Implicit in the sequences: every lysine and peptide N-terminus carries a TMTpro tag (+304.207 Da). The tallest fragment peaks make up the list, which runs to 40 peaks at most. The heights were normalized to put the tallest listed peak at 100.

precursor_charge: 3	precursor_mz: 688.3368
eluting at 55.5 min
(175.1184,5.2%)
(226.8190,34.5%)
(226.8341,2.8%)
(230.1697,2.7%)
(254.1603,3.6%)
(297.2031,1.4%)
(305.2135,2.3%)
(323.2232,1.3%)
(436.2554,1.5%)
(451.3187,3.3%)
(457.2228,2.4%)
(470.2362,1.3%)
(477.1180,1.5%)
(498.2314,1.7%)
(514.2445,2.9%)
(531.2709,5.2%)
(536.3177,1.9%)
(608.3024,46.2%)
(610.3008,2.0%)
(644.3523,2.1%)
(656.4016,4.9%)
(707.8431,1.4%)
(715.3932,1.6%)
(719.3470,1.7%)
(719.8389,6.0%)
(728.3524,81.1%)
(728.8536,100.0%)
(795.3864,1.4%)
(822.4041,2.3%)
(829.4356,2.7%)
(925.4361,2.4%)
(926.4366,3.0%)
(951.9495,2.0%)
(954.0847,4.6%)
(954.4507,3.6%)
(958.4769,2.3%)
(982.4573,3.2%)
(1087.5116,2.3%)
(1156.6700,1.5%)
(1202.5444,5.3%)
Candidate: MGDPRDEENALGPMAR
Posterior probability: 99%
Modified residues: only the fixed ones; Formula: C78[13C]7H140N24[15N]2O29S2; Theoretical neutral mass: 2061.9896 Da; Explained intensity: 77%; Bond coverage: 11 of 15; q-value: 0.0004; Observed mass: 2061.989 Da; Residues whose order the peaks leave open: G2-D3, P4-R5, P13-A15
Peak identities: 175.1184 = y1; 254.1603 = int(PR); 305.2135 = cleaved tag; 436.2554 = b1; 457.2228 = y4-17; 498.2314 = int(PRDE); 514.2445 = y5-17; 531.2709 = y5; 608.3024 = b3; 644.3523 = y6; 715.3932 = y7; 719.3470 = y13-18(2+); 719.8389 = y13-17(2+); 728.3524 = y13(2+); 728.8536 = y13(2+) M+1; 795.3864 = b12(2+); 829.4356 = y8; 958.4769 = y9; 1087.5116 = y10; 1202.5444 = y11

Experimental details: For digestion, trypsin was used. The instrument in this experiment was Orbitrap Fusion Lumos.